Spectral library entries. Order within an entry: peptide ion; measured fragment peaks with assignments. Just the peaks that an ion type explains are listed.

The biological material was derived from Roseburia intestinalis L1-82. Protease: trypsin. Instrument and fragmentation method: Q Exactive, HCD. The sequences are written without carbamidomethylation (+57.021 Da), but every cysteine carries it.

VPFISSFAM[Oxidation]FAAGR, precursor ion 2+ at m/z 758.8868
m/z 120.081, i 1000, id imm. F / m/z 169.133, i 244, id a2 / m/z 175.119, i 121, id y1 / m/z 197.128, i 378, id b2 / m/z 232.141, i 44, id y2 / m/z 303.177, i 50, id y3 / m/z 344.197, i 191, id b3 / m/z 358.213, i 95, id int PFI / m/z 429.286, i 68, id a4 / m/z 445.245, i 38, id int PFIS
m/z 457.282, i 37, id b4 / m/z 521.284, i 50, id y5 / m/z 604.320, i 34, id y6-CH4SO / m/z 668.320, i 37, id y6 / m/z 675.359, i 60, id y7-CH4SO / m/z 709.351, i 44, id y13²⁺ / m/z 739.353, i 79, id y7 / m/z 822.427, i 61, id y8-CH4SO / m/z 886.427, i 47, id y8 / m/z 909.457, i 101, id y9-CH4SO
m/z 973.455, i 87, id y9 / m/z 996.490, i 290, id b9 / m/z 1060.488, i 202, id y10 / m/z 1109.573, i 121, id y11-CH4SO / m/z 1173.572, i 121, id y11 / m/z 1256.642, i 88, id y12-CH4SO / m/z 1320.636, i 44, id y12
Assignment confidence: near certain, 99%

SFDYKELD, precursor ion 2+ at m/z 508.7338
m/z 84.045, i 32, id imm. E-H2O / m/z 84.081, i 185, id imm. K-NH3 / m/z 86.097, i 337, id imm. L/I / m/z 88.040, i 40, id imm. D / m/z 102.055, i 26, id imm. E / m/z 116.034, i 17, id y1-H2O / m/z 120.081, i 276, id imm. F / m/z 134.045, i 96, id y1 / m/z 136.076, i 177, id imm. Y / m/z 207.113, i 1000, id a2
m/z 215.139, i 17, id int EL-CO / m/z 235.107, i 101, id b2 / m/z 240.134, i 41, id int KE-H2O / m/z 243.134, i 14, id int EL / m/z 247.128, i 11, id y2 / m/z 251.102, i 27, id int DY-CO / m/z 258.145, i 12, id int KE / m/z 263.102, i 32, id int FD / m/z 279.097, i 13, id int DY / m/z 292.165, i 36, id int YK
m/z 350.134, i 38, id b3 / m/z 371.228, i 25, id int KEL / m/z 407.192, i 29, id int DYK / m/z 421.206, i 27, id int YKE / m/z 504.265, i 47, id y4 / m/z 534.291, i 14, id int YKEL / m/z 536.234, i 104, id int DYKE / m/z 649.318, i 51, id y5-H2O / m/z 667.328, i 38, id y5 / m/z 764.347, i 10, id y6-H2O
m/z 770.332, i 28, id b6 / m/z 782.355, i 53, id y6
Assignment confidence: near certain, 99%

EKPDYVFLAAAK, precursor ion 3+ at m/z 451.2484
m/z 101.108, i 15, id imm. K / m/z 102.055, i 33, id a1 / m/z 115.087, i 45, id int AA-CO / m/z 120.081, i 1000, id imm. F / m/z 129.102, i 425, id y1-H2O / m/z 130.086, i 159, id y1-NH3 / m/z 136.076, i 400, id imm. Y / m/z 143.081, i 79, id int AA / m/z 147.113, i 307, id y1 / m/z 157.133, i 34, id int LA-CO
m/z 169.097, i 20, id b3-H2O²⁺ / m/z 185.092, i 35, id int PD-CO / m/z 185.128, i 81, id int LA / m/z 200.139, i 66, id y2-H2O / m/z 201.123, i 23, id y2-NH3 / m/z 213.087, i 217, id int PD / m/z 214.118, i 42, id int AAA / m/z 218.150, i 264, id y2 / m/z 219.150, i 23, id int VF-CO / m/z 233.164, i 163, id int FL-CO
m/z 235.143, i 23, id int YV-CO / m/z 237.158, i 14, id y5²⁺ / m/z 240.134, i 87, id b2-H2O / m/z 247.144, i 32, id int VF / m/z 256.165, i 103, id int LAA / m/z 258.144, i 106, id b2 / m/z 261.159, i 133, id int FL / m/z 263.140, i 16, id int YV / m/z 279.097, i 14, id int DY / m/z 289.186, i 203, id y3
m/z 310.691, i 26, id y6²⁺ / m/z 327.202, i 23, id a3 / m/z 332.197, i 119, id int FLA / m/z 360.223, i 420, id y4 / m/z 376.150, i 235, id int PDY / m/z 403.234, i 62, id int FLAA / m/z 470.224, i 29, id b4 / m/z 473.308, i 227, id y5 / m/z 475.218, i 64, id int PDYV / m/z 615.276, i 100, id b5-H2O
m/z 620.376, i 283, id y6 / m/z 633.287, i 132, id b5 / m/z 714.347, i 36, id b6-H2O / m/z 719.444, i 19, id y7 / m/z 732.352, i 36, id b6
Assignment confidence: near certain, 99%